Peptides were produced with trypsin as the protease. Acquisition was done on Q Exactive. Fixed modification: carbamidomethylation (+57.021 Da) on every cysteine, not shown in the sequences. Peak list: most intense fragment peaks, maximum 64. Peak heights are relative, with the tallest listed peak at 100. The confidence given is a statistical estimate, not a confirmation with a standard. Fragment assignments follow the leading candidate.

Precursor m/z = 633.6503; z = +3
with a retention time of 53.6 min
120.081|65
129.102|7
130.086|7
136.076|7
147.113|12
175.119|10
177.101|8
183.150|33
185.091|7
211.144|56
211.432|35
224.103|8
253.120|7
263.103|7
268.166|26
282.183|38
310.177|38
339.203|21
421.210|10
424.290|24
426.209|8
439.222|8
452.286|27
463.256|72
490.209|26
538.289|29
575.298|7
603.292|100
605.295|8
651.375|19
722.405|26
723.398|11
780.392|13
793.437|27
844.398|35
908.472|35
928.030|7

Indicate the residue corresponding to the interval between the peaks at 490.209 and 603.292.
The peaks are 113.083 apart, matching leucine or isoleucine (L/I) with residue mass 113.084.

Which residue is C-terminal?
Residue: lysine (K).

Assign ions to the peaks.
147.113 -> y1+ +K, 310.177 -> y2+ +Y, 439.222 -> y3+ +E, 538.289 -> y4+ +V, 651.375 -> y5+ +I, 722.405 -> y6+ +A, 793.437 -> y7+ +A, 908.472 -> y8+ +D, 490.209 -> b4+, 603.292 -> b5+ +L, 844.398 -> b8+ +PSG, 129.102 -> y1-H2O+, 130.086 -> y1-NH3+, 421.210 -> y3-H2O+, 426.209 -> b4-CH4SO+, 575.298 -> a5+, 183.150 -> internal LP-CO, 185.091 -> internal PS, 211.144 -> internal LP, 263.103 -> internal FD, 120.081 -> immonium F, 136.076 -> immonium Y

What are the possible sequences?
M(+15.99)RGELPSGFDAAIVEYK
ID confidence: 0.99